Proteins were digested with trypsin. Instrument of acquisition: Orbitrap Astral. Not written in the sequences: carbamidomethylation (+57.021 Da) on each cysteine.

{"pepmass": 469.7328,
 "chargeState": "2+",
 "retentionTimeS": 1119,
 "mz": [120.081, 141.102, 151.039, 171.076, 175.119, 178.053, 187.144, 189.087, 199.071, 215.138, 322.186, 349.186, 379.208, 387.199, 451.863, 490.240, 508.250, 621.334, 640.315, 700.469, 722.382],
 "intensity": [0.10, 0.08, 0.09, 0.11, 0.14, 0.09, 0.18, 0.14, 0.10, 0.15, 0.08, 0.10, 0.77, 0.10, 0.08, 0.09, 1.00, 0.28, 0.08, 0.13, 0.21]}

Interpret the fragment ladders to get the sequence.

Precursor record: m/z 469.7328 | charge 2+ | neutral mass 937.451 Da.

The y ions, taken from the C-terminus, build up from water plus a proton (19.018):
y1 175.119: +156.101 = R
y2 322.186: +147.067 = F
y3 379.208: +57.022 = G
y4 508.250: +129.042 = E
y5 621.334: +113.084 = L/I
y6 722.382: +101.048 = T
The whole peptide (MH+) lies 216.08 above the last y ion, matching a gap that fits D + T, or E + S (order open)

From these steps alone: <gap 216.08>TLEGFR. Read L as L or I.

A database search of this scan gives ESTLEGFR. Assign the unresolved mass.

The gap of 216.08 is ES, calculated 216.075.
Calculated mass 937.451 Da; observed 937.451 Da.

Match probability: 99%
Fragment assignments: [(120.081, "immonium F"), (175.119, "y1"), (187.144, "int(TL-CO)"), (189.087, "a2"), (199.071, "b2-H2O"), (215.138, "int(TL)"), (322.186, "y2"), (379.208, "y3"), (490.240, "y4-H2O"), (508.250, "y4"), (621.334, "y5"), (722.382, "y6")]